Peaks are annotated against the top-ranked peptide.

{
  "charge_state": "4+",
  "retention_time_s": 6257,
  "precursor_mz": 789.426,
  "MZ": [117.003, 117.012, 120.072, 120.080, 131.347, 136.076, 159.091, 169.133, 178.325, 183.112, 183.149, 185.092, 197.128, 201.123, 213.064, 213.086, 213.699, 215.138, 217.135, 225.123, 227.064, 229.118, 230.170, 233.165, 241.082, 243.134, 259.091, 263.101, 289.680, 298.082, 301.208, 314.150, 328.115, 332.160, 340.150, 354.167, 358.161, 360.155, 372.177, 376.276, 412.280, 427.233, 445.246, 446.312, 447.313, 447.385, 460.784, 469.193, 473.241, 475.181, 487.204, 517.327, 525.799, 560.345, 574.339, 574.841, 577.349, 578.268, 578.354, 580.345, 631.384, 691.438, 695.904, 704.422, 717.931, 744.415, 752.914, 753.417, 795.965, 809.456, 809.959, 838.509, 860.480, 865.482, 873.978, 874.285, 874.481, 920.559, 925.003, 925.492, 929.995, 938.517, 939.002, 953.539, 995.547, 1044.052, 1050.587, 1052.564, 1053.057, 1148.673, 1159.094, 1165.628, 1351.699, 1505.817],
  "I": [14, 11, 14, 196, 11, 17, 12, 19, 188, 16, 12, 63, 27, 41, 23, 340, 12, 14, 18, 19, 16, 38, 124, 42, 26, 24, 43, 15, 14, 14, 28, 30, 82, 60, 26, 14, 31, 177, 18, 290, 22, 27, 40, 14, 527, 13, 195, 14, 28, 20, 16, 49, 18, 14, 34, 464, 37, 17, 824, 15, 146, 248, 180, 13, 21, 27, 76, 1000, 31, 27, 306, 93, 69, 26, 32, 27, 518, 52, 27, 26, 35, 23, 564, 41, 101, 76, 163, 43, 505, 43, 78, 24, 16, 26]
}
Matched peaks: 376.276 [y1 +K[TMT6plex]] | 447.313 [y2 +A] | 578.354 [y3 +M] | 289.680 [y3++] | 691.438 [y4 +I] | 838.509 [y5 +F] | 953.539 [y6 +D] | 1050.587 [y7 +P] | 525.799 [y7++] | 301.208 [b1 +[TMT6plex]-A] | 920.559 [b4 +FK[TMT6plex]D] | 460.784 [b4++] | 517.327 [b5++ +I] | 1148.673 [b6 +D] | 574.841 [b6++] | 631.384 [b7++ +I] | 695.904 [b8++ +E] | 1505.817 [b9 +D] | 753.417 [b9++] | 809.959 [b10++ +L] | 874.481 [b11++ +E] | 939.002 [b12++ +E] | 995.547 [b13++ +L] | 1053.057 [b14++ +D] | 1159.094 [b16++ +PD] | 560.345 [y3-H2O] | 744.415 [b9-H2O++] | 865.482 [b11-H2O++] | 929.995 [b12-H2O++] | 1044.052 [b14-H2O++] | 185.092 [internal DP-CO] | 201.123 [internal DI-CO] | 213.086 [internal DP] | 215.138 [internal IE-CO] | 225.123 [internal IE-H2O] | 229.118 [internal DI] | 241.082 [internal EE-H2O] | 243.134 [internal IE] | 259.091 [internal EE] | 263.101 [internal DF] | 328.115 [internal DPD] | 340.150 [internal DIE-H2O] | 354.167 [internal LEE-H2O] | 358.161 [internal DIE] | 360.155 [internal PDF] | 372.177 [internal LEE] | 473.241 [internal PDFI] | 475.181 [internal DPDF] | 487.204 [internal EDLE] | 120.080 [imm. F] | 230.170 [whole tag]
Sequences that fit: {"[TMT6plex]-AFK[TMT6plex]DIDIEDLEELDPDFIMAK[TMT6plex]": "secure, 99%"}
PTMs: a TMT 6/10/11-plex tag on the N-terminus, a TMT 6/10/11-plex tag on K3 and a TMT 6/10/11-plex tag on K21 | Molecular formula: C135[13C]12H231N26[15N]3O44S | Matched intensity: 87% | Cleavages seen: 18 of 20 | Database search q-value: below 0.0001 | From protein: Eukaryotic translation initiation factor 3 subunit A (EIF3A, Q14152) | Residues: 652-672 | Protein's organism: Homo sapiens | Order not fixed by the main ion series: F2-D4

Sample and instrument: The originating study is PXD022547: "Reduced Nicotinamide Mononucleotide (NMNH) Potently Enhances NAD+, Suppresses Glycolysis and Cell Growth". The specimen is from Homo sapiens. The sample: material: cultured cells. Cleaved with trypsin. The spectra come from Orbitrap Fusion Lumos, and fragmentation was by HCD.